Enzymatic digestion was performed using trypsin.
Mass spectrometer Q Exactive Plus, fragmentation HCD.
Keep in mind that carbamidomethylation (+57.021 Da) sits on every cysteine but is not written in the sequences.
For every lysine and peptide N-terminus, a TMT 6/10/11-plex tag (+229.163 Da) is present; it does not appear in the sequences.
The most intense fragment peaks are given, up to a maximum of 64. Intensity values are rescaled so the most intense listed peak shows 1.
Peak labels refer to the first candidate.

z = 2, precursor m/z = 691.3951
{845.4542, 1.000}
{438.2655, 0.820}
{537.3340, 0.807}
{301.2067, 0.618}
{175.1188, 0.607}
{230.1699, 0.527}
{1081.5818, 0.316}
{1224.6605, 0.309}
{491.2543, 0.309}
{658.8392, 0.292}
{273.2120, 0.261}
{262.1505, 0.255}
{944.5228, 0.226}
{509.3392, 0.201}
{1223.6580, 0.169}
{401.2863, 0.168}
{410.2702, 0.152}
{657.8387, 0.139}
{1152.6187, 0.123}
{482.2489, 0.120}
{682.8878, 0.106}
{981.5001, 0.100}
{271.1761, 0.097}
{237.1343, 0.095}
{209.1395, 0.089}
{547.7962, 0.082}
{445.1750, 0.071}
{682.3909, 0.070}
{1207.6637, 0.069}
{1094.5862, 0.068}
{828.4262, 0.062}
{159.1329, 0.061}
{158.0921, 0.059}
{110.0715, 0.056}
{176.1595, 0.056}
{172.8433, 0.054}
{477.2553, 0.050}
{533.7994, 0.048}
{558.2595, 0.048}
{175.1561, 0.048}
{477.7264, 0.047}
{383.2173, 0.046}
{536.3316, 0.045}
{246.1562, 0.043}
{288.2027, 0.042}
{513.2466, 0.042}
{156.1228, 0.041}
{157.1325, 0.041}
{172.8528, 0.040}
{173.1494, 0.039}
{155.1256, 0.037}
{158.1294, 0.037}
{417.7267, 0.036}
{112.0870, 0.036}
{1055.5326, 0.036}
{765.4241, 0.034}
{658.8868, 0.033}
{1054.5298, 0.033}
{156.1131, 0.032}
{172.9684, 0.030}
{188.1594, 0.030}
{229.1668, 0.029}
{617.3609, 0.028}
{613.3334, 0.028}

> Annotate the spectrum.
- immonium H, 110.0715
- immonium R-17, 112.0870
- y1-17, 158.0921
- y1, 175.1188
- HV-28 internal, 209.1395
- cleaved tag, 230.1699
- HV internal, 237.1343
- y2-17, 271.1761
- a1, 273.2120
- y2, 288.2027
- b1, 301.2067
- b5^2, 383.2173
- y3, 401.2863
- a2, 410.2702
- b6-18^2, 417.7267
- b2, 438.2655
- PMSE internal, 445.1750
- b7-18^2, 482.2489
- b7^2, 491.2543
- a3, 509.3392
- b3, 537.3340
- b8^2, 547.7962
- PMSEI internal, 558.2595
- y5, 617.3609
- prec-18^2, 682.3909
- prec-18^2+i, 682.8878
- b5, 765.4241
- y7-17, 828.4262
- y7, 845.4542
- y8, 944.5228
- b7, 981.5001
- y9, 1081.5818
- b8, 1094.5862
- b9, 1207.6637

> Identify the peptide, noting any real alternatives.
AHVPMSEILR
P(correct): 0.99

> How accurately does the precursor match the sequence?
Theoretical m/z 691.3948; mass error +0.4 ppm.

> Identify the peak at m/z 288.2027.
The ion at m/z 288.2027 is y2, corresponding to the last 2 residues (LR), charge 1+.

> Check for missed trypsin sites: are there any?
No.